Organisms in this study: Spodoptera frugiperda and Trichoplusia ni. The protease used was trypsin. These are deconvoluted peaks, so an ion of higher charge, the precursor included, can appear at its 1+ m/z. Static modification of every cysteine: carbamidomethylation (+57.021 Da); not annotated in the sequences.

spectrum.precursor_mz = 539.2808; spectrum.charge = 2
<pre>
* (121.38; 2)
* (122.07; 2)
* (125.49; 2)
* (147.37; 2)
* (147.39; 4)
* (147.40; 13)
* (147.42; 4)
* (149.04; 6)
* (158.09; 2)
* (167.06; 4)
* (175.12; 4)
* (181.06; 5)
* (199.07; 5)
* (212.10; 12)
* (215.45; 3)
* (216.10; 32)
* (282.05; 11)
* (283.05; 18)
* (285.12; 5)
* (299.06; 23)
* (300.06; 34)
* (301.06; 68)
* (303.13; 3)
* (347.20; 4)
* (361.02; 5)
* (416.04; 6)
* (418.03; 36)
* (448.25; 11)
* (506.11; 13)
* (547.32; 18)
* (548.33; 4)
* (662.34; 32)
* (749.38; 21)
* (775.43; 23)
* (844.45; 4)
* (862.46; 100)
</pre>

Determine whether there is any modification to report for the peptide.
None.

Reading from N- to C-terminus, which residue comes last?
R, that is, arginine.

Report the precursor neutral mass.
1076.547 Da, from (m/z − 1.00728) × 2.

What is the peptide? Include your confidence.
SQSLDVTATR 0.99

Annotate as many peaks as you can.
158.09 y1-NH3, 175.12 y1, 199.07 b2-NH3, 216.10 b2, 285.12 b3-H2O, 303.13 b3, 347.20 y3, 448.25 y4, 547.32 y5, 662.34 y6, 775.43 y7, 844.45 y8-H2O, 862.46 y8